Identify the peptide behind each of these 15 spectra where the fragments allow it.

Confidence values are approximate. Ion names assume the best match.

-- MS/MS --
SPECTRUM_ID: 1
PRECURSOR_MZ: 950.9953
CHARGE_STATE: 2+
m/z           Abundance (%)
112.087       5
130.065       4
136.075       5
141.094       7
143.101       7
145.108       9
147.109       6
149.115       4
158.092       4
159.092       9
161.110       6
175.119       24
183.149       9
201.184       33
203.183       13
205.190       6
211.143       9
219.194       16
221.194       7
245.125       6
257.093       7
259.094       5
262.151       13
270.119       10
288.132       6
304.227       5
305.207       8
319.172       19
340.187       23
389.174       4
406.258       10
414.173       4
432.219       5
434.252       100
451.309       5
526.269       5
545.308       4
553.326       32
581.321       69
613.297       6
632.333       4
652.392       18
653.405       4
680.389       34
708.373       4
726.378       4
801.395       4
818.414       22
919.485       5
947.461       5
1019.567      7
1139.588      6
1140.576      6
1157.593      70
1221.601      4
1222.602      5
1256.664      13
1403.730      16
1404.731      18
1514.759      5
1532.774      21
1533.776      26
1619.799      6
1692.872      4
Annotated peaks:
m/z 434.252: b1
m/z 1157.593: y10-CH4SO
m/z 581.321: b2
m/z 680.389: b3
m/z 553.326: a2
m/z 175.119: y1
m/z 340.187: internal PLE
m/z 818.414: y7-CH4SO
m/z 652.392: a3
m/z 1404.731: y12-CH4SO M+1
m/z 1403.730: y12-CH4SO
m/z 1256.664: y11-CH4SO
m/z 262.151: y2
m/z 406.258: a1
m/z 159.092: immonium W
m/z 1019.567: b6
m/z 613.297: internal PLEWS
m/z 245.125: y2-NH3
m/z 432.219: y4-CH4SO
m/z 1222.602: y10 M+1
m/z 112.087: immonium R-NH3
m/z 158.092: y1-NH3
m/z 632.333: y6-CH4SO
m/z 1221.601: y10
m/z 726.378: internal PLEWSL
What it could be:
- [+304.2054]-EFVPLEWSLSM[+15.9949]SR: weak, 55%

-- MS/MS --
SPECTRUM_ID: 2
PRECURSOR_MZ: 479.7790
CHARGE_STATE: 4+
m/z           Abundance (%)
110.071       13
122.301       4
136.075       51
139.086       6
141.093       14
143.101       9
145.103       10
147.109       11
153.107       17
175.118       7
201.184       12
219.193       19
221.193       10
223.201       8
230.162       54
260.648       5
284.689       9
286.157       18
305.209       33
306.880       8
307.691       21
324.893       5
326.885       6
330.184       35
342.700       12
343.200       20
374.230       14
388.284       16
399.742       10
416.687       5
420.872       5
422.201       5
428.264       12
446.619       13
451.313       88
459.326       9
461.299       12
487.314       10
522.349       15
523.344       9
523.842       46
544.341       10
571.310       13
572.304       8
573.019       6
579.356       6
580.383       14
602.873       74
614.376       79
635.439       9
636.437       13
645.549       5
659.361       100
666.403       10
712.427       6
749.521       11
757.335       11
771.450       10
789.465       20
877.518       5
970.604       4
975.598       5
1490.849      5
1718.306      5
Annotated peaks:
m/z 659.361: b4-H3PO4
m/z 451.313: y1
m/z 614.376: y2
m/z 602.873: b6-H3PO4++
m/z 136.075: immonium Y
m/z 523.842: y3++
m/z 305.209: cleaved tag
m/z 307.691: y2++
m/z 580.383: y4++
m/z 757.335: b4
m/z 666.403: y6++
m/z 487.314: b2-H3PO4
What it could be:
- [+304.2054]-S[+79.9663]IGDLK[+304.2054]YK[+304.2054]: strong, 95%
PTMs: an iTRAQ 8-plex tag on the N-terminus, phosphorylation on S1, an iTRAQ 8-plex tag on K6 and an iTRAQ 8-plex tag on K8
Precursor error: -4.1 ppm
Bond coverage: 5 of 7

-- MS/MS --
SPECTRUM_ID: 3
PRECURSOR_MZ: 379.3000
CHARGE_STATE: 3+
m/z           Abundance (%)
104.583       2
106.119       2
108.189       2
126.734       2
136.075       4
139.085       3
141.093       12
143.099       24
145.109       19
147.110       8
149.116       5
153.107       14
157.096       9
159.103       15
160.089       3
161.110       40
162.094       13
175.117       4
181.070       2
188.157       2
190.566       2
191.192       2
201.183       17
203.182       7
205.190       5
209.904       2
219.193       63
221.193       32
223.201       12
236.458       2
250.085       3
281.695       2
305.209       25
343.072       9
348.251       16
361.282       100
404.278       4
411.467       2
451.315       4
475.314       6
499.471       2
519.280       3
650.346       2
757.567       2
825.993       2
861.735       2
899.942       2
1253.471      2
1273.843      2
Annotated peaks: -
What it could be: no reliable match

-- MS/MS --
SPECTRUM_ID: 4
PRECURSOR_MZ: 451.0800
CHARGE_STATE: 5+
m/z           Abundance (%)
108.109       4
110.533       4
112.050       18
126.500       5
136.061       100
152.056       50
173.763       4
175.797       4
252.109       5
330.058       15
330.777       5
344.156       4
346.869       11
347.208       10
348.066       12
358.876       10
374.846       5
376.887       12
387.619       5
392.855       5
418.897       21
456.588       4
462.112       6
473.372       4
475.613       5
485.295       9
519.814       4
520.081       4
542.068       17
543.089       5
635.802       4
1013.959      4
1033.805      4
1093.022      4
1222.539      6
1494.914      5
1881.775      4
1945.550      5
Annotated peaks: -
What it could be: unidentified

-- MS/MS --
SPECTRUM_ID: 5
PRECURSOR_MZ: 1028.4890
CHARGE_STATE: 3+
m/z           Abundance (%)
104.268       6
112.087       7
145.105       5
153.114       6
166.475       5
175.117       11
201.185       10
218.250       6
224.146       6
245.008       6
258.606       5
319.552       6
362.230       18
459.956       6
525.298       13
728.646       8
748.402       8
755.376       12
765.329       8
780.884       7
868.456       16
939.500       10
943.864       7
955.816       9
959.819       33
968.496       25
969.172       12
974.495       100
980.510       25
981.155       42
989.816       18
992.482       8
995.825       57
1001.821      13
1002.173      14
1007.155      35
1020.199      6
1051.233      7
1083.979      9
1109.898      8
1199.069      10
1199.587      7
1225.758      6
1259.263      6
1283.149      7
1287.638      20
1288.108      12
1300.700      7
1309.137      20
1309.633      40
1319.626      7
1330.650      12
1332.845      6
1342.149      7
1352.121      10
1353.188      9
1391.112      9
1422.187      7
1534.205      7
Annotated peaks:
m/z 995.825: precursor-H3PO4+++
m/z 362.230: b1
m/z 868.456: b5
m/z 525.298: b2
m/z 755.376: b4
m/z 175.117: y1
m/z 939.500: b6
m/z 112.087: immonium R-NH3
What it could be:
- [+304.2054]-GYTEIAAGETEPLRETSTSM[+15.9949]IS[+79.9663]PSR: very weak, 20%
- [+304.2054]-GYTEIAAGETEPLRETSTSM[+15.9949]ISPS[+79.9663]R: very weak, 10%
- [+304.2054]-GYTEIAAGETEPLRETSTS[+79.9663]M[+15.9949]ISPSR: very weak, 10%
- [+304.2054]-GYTEIAAGETEPLRETS[+79.9663]TSM[+15.9949]ISPSR: very weak, 10%

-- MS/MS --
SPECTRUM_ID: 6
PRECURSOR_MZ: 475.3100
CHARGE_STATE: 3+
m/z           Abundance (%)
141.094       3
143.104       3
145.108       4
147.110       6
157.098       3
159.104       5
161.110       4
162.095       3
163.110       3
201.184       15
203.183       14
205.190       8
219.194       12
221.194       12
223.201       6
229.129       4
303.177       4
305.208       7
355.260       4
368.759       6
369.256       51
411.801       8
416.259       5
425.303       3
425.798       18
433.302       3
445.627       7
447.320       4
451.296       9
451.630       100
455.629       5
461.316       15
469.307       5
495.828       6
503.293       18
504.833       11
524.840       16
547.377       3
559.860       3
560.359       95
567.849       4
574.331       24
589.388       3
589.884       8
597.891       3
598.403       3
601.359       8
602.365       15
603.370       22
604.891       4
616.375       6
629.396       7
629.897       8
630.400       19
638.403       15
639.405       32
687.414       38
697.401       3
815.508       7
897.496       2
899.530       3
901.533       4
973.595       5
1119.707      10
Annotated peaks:
m/z 369.256: b1++
m/z 687.414: y7
m/z 574.331: y6
m/z 425.798: b2++
m/z 503.293: y5
m/z 461.316: b3++
m/z 504.833: b4++
m/z 589.884: b6++
m/z 305.208: cleaved tag
m/z 495.828: b4-H2O++
m/z 469.307: precursor-H2O+++
m/z 416.259: y4
m/z 303.177: y3
m/z 229.129: y2-NH3
What it could be:
- [+304.2054]-K[+304.2054]LASLGRA: strong, 90%
PTMs: an iTRAQ 8-plex tag on the N-terminus and an iTRAQ 8-plex tag on K1
Precursor error: -3.5 ppm
Bond coverage: 6 of 7

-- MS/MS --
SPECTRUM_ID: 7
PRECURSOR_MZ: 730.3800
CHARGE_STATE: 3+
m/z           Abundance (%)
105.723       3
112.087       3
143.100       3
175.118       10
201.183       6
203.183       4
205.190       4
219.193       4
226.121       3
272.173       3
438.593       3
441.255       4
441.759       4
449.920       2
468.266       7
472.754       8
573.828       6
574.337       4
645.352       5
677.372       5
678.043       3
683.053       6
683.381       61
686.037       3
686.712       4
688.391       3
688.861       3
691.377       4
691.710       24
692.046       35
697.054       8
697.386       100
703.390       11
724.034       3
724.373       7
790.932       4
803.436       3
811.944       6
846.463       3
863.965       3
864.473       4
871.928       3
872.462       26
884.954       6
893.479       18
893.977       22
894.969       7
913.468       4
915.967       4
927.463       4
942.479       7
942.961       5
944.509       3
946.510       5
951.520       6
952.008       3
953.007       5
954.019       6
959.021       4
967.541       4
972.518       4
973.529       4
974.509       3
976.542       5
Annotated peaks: -
What it could be: no peptide assigned

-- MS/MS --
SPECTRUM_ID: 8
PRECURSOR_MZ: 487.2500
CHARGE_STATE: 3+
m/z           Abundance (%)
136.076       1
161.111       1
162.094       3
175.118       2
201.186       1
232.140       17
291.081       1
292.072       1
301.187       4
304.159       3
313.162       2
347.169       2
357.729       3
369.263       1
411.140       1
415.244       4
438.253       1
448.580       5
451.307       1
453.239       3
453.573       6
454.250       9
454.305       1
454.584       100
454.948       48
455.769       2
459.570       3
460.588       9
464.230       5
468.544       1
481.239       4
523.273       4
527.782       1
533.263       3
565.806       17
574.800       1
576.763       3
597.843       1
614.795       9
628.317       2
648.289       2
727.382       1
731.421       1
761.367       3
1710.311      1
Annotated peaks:
m/z 454.584: precursor-H3PO4+++
m/z 565.806: b8-H3PO4++
m/z 232.140: y2
m/z 614.795: b8++
m/z 464.230: b5++
m/z 301.187: b3-H3PO4++
m/z 481.239: precursor-H2O+++
m/z 415.244: b5-H3PO4++
m/z 533.263: y5
m/z 357.729: b4-H3PO4++
m/z 761.367: y7
m/z 175.118: y1
m/z 648.289: y6
m/z 347.169: y3
What it could be:
- [+304.2054]-RAS[+79.9663]IDSVDGR: weak, 55%

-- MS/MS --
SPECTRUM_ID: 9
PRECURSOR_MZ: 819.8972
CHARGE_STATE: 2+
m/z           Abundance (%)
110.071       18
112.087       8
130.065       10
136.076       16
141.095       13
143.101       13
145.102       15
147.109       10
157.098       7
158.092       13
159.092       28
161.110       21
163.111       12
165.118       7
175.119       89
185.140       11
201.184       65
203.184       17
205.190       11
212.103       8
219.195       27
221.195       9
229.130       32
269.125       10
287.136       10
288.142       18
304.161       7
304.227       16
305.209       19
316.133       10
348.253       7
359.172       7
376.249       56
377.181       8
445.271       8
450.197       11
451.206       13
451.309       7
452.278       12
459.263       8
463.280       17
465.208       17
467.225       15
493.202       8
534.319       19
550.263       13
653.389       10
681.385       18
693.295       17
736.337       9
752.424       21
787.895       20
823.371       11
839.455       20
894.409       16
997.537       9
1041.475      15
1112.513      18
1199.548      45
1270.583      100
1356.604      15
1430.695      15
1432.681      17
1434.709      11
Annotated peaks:
m/z 175.119: y1
m/z 376.249: b1
m/z 1199.548: y10-CH4SO
m/z 159.092: immonium W
m/z 752.424: b5
m/z 787.895: precursor-CH4SO++
m/z 839.455: b6
m/z 534.319: b3
m/z 1112.513: y9-CH4SO
m/z 681.385: b4
m/z 463.280: b2
m/z 894.409: y7-CH4SO
m/z 136.076: immonium Y
m/z 467.225: y3
m/z 1041.475: y8-CH4SO
m/z 158.092: y1-NH3
m/z 550.263: y4-CH4SO
m/z 823.371: y6-CH4SO
m/z 450.197: y3-NH3
m/z 653.389: a4
m/z 287.136: y2-NH3
m/z 736.337: y5-CH4SO
m/z 445.271: b2-H2O
m/z 112.087: immonium R-NH3
m/z 377.181: internal SAFA
m/z 348.253: a1
m/z 304.161: y2
What it could be:
- [+304.2054]-ASAFASWM[+15.9949]YER: very strong, 98%
PTMs: an iTRAQ 8-plex tag on the N-terminus and oxidation on M8
Precursor error: -1.0 ppm
Bond coverage: 9 of 10

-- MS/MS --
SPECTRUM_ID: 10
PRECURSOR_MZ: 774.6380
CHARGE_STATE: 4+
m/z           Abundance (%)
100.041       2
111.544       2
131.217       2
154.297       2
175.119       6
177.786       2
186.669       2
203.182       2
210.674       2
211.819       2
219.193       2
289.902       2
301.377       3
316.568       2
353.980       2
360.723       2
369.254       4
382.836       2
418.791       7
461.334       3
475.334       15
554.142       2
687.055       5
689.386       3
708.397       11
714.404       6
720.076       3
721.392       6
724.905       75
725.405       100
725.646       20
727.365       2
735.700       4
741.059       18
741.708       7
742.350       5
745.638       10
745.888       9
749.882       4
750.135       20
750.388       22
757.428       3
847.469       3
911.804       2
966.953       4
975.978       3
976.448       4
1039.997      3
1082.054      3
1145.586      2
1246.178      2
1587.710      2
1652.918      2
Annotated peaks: -
What it could be: not identified

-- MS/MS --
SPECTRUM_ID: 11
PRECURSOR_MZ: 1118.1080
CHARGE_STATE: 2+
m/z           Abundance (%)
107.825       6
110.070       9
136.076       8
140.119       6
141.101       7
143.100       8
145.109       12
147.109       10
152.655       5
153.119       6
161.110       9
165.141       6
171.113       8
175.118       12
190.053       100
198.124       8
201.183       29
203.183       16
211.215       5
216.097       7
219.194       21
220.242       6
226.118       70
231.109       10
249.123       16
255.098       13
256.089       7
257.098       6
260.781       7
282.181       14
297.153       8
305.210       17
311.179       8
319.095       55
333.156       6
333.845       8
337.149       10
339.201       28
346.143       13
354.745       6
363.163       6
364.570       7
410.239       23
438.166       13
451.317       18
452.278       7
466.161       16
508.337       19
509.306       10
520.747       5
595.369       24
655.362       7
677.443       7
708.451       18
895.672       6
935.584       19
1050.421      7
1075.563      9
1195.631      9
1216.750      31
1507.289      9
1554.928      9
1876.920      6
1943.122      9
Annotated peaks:
m/z 190.053: b1
m/z 319.095: b2
m/z 1216.750: y10
m/z 339.201: internal PQI
m/z 595.369: y3
m/z 410.239: internal QIPA
m/z 935.584: y7
m/z 508.337: y2
m/z 708.451: y4
m/z 451.317: y1
m/z 305.210: cleaved tag
m/z 466.161: b3
m/z 282.181: internal IPA
m/z 255.098: b2-CH4SO
m/z 438.166: a3
m/z 509.306: internal PAIGAV
m/z 1554.928: y13
m/z 363.163: internal FSQ
What it could be:
- [+42.0106]-M[+15.9949]EFSQPQIPAIGAVISGK[+304.2054]: strong, 95%
PTMs: acetylation on the N-terminus, oxidation on M1 and an iTRAQ 8-plex tag on K18
Precursor error: +4.1 ppm
Bond coverage: 10 of 17

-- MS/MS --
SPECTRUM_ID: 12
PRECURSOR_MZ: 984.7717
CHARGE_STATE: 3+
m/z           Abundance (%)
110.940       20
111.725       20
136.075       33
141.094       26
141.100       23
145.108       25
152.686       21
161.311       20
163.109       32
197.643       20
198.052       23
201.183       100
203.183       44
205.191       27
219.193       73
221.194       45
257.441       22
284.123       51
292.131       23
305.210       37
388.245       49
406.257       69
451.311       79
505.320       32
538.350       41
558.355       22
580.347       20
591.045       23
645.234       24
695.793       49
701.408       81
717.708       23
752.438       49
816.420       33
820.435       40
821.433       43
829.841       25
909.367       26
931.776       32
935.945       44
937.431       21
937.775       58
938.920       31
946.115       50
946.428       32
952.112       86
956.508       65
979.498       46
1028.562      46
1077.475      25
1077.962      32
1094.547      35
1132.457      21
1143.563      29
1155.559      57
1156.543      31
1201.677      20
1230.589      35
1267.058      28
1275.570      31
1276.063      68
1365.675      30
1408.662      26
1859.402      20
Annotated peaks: -
What it could be: unassigned

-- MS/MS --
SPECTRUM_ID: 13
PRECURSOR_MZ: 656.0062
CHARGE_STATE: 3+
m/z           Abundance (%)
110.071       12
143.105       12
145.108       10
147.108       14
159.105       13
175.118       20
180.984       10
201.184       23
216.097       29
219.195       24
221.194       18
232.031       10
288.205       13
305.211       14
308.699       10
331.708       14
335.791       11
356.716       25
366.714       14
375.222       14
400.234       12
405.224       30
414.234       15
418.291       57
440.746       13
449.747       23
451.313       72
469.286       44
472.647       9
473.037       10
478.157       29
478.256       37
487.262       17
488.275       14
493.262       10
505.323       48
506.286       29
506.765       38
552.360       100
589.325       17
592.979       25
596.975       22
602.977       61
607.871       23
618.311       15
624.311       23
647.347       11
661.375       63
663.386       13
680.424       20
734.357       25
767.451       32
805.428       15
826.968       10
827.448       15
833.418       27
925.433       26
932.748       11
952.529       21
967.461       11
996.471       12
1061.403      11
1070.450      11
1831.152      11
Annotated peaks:
m/z 552.360: y2
m/z 451.313: y1
m/z 661.375: b4-H3PO4
m/z 418.291: b1
m/z 505.323: b2
m/z 767.451: y4
m/z 216.097: internal SAG
m/z 925.433: b6-H2O
m/z 952.529: y7
m/z 680.424: y3
m/z 331.708: y3-H2O++
m/z 375.222: y4-H2O++
m/z 305.211: cleaved tag
m/z 663.386: y3-NH3
m/z 996.471: b7-H2O
What it could be:
- [+304.2054]-LSSS[+79.9663]PSAGGASQTK[+304.2054]: moderate, 80%
- [+304.2054]-LSS[+79.9663]SPSAGGASQTK[+304.2054]: very weak, 15%

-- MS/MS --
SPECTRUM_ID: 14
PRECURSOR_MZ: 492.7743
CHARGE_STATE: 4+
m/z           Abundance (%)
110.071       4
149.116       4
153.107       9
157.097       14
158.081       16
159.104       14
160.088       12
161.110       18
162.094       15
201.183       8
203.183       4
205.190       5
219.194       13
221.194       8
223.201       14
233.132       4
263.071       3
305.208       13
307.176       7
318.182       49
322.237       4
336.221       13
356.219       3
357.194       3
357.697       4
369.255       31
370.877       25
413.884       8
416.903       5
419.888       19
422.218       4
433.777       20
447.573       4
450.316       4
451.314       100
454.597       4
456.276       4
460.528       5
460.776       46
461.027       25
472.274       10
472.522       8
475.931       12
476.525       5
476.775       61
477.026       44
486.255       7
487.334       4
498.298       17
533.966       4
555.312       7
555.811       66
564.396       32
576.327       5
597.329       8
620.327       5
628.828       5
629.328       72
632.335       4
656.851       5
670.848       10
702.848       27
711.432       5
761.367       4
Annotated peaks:
m/z 451.314: y1
m/z 629.328: b5++
m/z 555.811: b4++
m/z 476.775: precursor-CH4SO++++
m/z 477.026: precursor-CH4SO++++ M+1
m/z 564.396: y2
m/z 369.255: b1++
m/z 702.848: b6++
m/z 433.777: b2++
m/z 498.298: b3++
m/z 305.208: cleaved tag
m/z 620.327: b5-H2O++
m/z 711.432: y3
m/z 356.219: y3++
What it could be:
- [+304.2054]-K[+304.2054]EEDM[+15.9949]M[+15.9949]LK[+304.2054]: strong, 85%
PTMs: an iTRAQ 8-plex tag on the N-terminus, an iTRAQ 8-plex tag on K1, oxidation on M5, oxidation on M6 and an iTRAQ 8-plex tag on K8
Precursor error: -7.8 ppm
Bond coverage: 7 of 7

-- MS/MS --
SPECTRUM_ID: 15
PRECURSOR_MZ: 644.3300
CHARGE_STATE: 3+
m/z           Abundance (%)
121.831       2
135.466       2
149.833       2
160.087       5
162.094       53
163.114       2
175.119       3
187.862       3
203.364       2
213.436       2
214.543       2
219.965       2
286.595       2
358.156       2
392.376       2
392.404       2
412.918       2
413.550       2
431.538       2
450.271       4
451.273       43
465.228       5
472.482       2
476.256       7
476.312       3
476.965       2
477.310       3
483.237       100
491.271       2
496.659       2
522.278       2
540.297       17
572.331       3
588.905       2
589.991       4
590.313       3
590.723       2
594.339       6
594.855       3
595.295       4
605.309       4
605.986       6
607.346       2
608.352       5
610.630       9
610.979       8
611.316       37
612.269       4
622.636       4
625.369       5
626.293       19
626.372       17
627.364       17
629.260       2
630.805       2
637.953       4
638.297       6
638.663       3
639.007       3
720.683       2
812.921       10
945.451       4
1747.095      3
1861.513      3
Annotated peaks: -
What it could be: unknown

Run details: Sampled organism(s): Phaeodactylum tricornutum. Cleavage enzyme: trypsin. Measured on LTQ Orbitrap Velos.